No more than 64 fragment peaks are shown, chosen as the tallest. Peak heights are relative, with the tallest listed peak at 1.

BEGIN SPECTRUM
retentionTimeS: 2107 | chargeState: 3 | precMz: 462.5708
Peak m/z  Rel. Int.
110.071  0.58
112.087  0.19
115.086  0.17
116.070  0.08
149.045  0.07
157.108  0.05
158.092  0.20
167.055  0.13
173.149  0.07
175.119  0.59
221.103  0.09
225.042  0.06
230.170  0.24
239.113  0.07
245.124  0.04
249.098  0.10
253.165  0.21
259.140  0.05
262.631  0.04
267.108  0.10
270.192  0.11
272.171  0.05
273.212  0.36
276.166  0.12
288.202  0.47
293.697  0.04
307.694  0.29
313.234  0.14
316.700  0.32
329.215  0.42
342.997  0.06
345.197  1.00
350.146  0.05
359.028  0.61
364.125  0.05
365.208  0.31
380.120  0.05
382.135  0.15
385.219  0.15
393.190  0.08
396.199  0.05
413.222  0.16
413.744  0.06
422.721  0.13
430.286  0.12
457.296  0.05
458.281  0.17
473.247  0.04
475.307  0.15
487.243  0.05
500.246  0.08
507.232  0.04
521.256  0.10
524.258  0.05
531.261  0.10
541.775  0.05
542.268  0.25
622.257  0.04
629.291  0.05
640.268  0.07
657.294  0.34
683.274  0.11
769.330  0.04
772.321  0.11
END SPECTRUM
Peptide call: (+229.16)-DLRN(+0.98)DEHTR
ID confidence: very strong, 99%
Also possible: none close
Mods: a TMT 6/10/11-plex tag on the N-terminus and deamidation on N4
Intensity explained: 59%
Bonds covered: 8 of 8
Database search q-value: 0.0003
Protein: Transforming protein RhoA (RHOA, P61586)
Organism: Homo sapiens
Matched peaks: 110.071 immonium H; 112.087 immonium R-NH3; 157.108 y1-H2O+; 158.092 y1-NH3+; 175.119 y1+; 221.103 int. HT-H2O; 230.170 intact tag; 239.113 int. HT; 249.098 int. EH-H2O; 259.140 y2-NH3+; 262.631 y4-H2O++; 267.108 int. EH; 270.192 int. LR; 276.166 y2+; 307.694 b3++; 345.197 b1+; 364.125 int. DEH-H2O; 365.208 b4++; 382.135 int. DEH; 385.219 int. LRN(+0.98); 396.199 y3-NH3+; 413.222 y3+; 422.721 b5++; 430.286 a2+; 458.281 b2+; 487.243 b6++; 500.246 int. LRN(+0.98)D; 521.256 y8++; 524.258 y4-H2O+; 542.268 y4+; 640.268 y5-NH3+; 657.294 y5+; 772.321 y6+

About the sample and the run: The sample material stems from Homo sapiens. Sample conditions: strain: KKU-055; material: biliary tract cancer cells; extract: whole proteome. The digestion used trypsin. Recorded on Q Exactive.